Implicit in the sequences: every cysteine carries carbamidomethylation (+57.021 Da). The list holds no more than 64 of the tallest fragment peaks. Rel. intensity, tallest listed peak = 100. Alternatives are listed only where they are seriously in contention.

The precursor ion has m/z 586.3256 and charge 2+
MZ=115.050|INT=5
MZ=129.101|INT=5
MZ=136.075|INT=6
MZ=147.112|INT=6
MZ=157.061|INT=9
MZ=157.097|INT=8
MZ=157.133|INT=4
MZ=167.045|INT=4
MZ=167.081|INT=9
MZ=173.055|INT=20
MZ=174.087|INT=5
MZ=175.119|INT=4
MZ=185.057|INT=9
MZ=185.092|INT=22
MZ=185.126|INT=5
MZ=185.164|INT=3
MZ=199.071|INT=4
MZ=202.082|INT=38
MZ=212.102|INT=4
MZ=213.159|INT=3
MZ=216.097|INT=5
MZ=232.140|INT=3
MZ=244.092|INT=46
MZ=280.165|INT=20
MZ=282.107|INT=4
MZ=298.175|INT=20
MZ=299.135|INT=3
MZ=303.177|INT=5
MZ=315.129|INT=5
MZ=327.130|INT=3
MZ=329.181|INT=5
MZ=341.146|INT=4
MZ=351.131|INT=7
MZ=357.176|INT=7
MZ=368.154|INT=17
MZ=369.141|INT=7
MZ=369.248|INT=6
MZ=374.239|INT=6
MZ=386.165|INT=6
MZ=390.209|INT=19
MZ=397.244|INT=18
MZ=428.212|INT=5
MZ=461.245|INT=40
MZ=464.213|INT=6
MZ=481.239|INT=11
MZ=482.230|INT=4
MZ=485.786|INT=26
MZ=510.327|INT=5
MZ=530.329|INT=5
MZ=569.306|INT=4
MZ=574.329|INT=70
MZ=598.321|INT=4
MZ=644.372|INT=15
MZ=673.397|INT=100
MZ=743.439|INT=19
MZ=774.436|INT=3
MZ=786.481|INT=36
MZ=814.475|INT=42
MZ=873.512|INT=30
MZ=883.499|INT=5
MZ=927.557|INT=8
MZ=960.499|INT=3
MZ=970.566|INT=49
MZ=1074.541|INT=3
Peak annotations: 175.119 [y1+ +R]; 232.140 [y2+ +G]; 303.177 [y3+ +A]; 390.209 [y4+ +S]; 461.245 [y5+ +A]; 574.329 [y6+ +I]; 673.397 [y7+ +V]; 786.481 [y8+ +I]; 873.512 [y9+ +S]; 970.566 [y10+ +P]; 485.786 [y10++]; 202.082 [b2+ +SN]; 299.135 [b3+ +P]; 386.165 [b4+ +S]; 598.321 [b6+ +IV]; 185.057 [b2-NH3+]; 282.107 [b3-NH3+]; 368.154 [b4-H2O+]; 369.141 [b4-NH3+]; 481.239 [b5-H2O+]; 174.087 [a2+]; 157.097 [int. PS-CO]; 157.133 [int. IA-CO]; 167.081 [int. PS-H2O]; 185.092 [int. PS]; 185.126 [int. IA]; 185.164 [int. IV-CO]; 212.102 [int. NP]; 213.159 [int. IV]; 216.097 [int. SAG]; 280.165 [int. PSI-H2O]; 298.175 [int. PSI]; 397.244 [int. PSIV]; 510.327 [int. PSIVI]
Proposed sequence: SNPSIVIASAGR (prob. 0.99)
Modified residues: none
Calculated monoisotopic mass: 1170.6357 Da
Mass error: +0.8 ppm
Explained intensity: 69%
Bonds covered: 10 of 11
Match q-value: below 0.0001
Residues the ladder does not order: S1-N2

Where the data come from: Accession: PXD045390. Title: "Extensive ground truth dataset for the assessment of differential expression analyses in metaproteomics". The sample was digested using trypsin. Acquisition details: instrument Orbitrap Exploris 480, fragmentation HCD.